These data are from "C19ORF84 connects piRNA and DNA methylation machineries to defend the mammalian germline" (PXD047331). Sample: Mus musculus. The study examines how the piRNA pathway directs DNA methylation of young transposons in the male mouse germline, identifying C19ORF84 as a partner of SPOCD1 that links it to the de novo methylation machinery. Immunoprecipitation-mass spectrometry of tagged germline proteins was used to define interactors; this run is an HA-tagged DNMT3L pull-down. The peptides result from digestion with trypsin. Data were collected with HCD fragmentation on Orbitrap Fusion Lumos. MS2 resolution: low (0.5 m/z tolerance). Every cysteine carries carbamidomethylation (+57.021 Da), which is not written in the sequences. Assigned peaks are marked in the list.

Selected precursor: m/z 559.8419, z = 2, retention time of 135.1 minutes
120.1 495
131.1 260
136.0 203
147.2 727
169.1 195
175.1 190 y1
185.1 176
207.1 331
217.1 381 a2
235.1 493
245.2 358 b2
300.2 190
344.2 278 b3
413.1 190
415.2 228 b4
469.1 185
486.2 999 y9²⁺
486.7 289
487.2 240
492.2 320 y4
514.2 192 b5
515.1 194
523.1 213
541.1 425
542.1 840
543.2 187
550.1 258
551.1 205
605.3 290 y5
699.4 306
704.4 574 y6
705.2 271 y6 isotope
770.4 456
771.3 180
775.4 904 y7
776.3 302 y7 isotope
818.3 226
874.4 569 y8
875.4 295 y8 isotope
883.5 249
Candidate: FPVAVLAVFR, probability 99%
PTMs: none
Elemental formula: C56H87N13O11
Precursor error: +4.0 ppm
Intensity explained: 44%
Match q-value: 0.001
Protein: Netrin-3 (Ntn3, Q9R1A3)
Location: 483-492